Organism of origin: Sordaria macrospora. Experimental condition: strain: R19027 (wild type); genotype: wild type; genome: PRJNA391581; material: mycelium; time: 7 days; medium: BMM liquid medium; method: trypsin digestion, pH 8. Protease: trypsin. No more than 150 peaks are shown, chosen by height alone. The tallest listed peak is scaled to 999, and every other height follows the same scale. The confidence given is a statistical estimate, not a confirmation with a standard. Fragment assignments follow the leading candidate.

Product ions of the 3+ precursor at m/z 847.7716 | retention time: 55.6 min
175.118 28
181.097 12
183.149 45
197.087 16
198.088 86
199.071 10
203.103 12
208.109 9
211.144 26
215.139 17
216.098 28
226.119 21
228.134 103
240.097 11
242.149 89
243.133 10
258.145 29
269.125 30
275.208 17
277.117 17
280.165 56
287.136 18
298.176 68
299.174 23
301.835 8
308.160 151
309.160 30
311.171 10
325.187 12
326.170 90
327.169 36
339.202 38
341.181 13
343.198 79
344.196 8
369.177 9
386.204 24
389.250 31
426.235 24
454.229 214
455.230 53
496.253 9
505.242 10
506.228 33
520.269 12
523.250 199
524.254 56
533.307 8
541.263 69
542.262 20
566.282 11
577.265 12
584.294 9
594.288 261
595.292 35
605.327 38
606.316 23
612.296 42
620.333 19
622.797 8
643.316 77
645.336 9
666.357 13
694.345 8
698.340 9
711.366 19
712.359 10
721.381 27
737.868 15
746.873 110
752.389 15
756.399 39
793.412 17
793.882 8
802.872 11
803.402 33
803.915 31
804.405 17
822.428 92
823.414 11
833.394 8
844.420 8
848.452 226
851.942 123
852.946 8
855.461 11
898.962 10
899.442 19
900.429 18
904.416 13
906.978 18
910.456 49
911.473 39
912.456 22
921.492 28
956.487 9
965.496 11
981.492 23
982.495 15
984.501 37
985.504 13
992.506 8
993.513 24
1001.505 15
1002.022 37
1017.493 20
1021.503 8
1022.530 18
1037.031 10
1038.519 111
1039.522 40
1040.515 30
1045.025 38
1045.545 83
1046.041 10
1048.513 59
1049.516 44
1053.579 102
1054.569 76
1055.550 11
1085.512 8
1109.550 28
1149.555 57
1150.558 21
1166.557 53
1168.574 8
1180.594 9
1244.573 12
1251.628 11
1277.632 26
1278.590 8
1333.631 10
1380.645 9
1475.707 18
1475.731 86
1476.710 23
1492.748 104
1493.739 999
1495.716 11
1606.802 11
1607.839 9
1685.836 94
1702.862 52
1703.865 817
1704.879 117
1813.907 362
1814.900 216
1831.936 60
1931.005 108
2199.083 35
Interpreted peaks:
mz,ion
258.15,int. SAV
269.13,int. QSA-H2O
275.21,y2
287.14,int. QSA
298.18,a3
308.16,b3-H2O
325.19,int. VQP
326.17,b3
339.20,int. QPL
343.20,int. TIQ
386.20,int. QSAV
389.25,y3
426.24,a4
454.23,b4
455.23,b4 isotope
523.25,b5-H2O
524.25,b5-H2O isotope
541.26,b5
542.26,b5 isotope
594.29,b6-H2O
595.29,b6-H2O isotope
605.33,y5
612.30,b6
694.35,b7-NH3
698.34,y13++
711.37,b7
737.87,y14-H2O++
746.87,y14++
752.39,y6
803.40,y15++
851.94,y16++
906.98,y17-H2O++
910.46,y8
956.49,y18-H2O++
965.50,y18++
981.49,y9
982.50,y9 isotope
992.51,y19-NH3++
1021.50,y10-NH3
1038.52,y10
1039.52,y10 isotope
1149.56,y11-NH3
1150.56,y11-NH3 isotope
1166.56,y11
1277.63,y12-NH3
1475.71,y14-NH3
1476.71,y14-NH3 isotope
1492.75,y14
1685.84,y16-NH3
1702.86,y16
1813.91,y17-NH3
1814.90,y17-NH3 isotope
2199.08,y21-NH3
Top hit: [-17.0265]-QTIQSAVQPLPTQQGAGTFSENKK
How sure: near certain, 99%
Not ruled out: -
Modified residues: cyclisation to pyroglutamate on the N-terminus; Molecular formula: C110H177N31O38; Calculated monoisotopic mass: 2540.2871 Da; Precursor error: +2.3 ppm; Matched intensity: 42%; Bonds covered: 17 of 23; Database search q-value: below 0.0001; Observed mass: 2540.293 Da; Residues the ladder does not order: Q1-I3, T12-Q13, G17-T18, S20-E21